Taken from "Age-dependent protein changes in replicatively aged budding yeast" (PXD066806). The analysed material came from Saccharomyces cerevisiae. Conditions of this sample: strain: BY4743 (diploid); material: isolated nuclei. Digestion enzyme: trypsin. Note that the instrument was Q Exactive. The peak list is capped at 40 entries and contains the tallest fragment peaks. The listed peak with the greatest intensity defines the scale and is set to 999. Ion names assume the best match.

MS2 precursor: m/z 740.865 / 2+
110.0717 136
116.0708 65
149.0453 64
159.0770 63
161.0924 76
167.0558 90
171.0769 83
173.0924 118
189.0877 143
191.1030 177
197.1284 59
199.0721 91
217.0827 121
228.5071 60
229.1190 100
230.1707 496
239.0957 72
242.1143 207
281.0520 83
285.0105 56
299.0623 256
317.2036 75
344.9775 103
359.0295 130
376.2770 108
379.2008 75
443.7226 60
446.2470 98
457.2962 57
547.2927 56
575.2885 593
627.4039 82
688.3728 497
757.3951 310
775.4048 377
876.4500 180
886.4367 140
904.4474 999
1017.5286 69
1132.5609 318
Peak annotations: y2 = 191.1030, b1 = 317.2036, b2 = 446.2470, b3 = 575.2885, b4 = 688.3728, b5 = 775.4048, b6 = 904.4474, b7 = 1017.5286, b8 = 1132.5609, y2-H2O = 173.0924, b5-H2O = 757.3951, b6-H2O = 886.4367, a3 = 547.2927, a6 = 876.4500, internal AS = 159.0770, internal ST-CO = 161.0924, internal ST-H2O = 171.0769, internal ST = 189.0877, internal SE-H2O = 199.0721, internal SE = 217.0827, internal ID = 229.1190, cleaved tag = 230.1707
Call: (+229.16)-SEELSEIDASTA [99%]
Elemental formula: C58[13C]4H102N13[15N]O27
Cleavages seen: 9 of 11
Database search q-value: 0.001
Protein's organism: Saccharomyces cerevisiae
Cleavage: one end was not made by the enzyme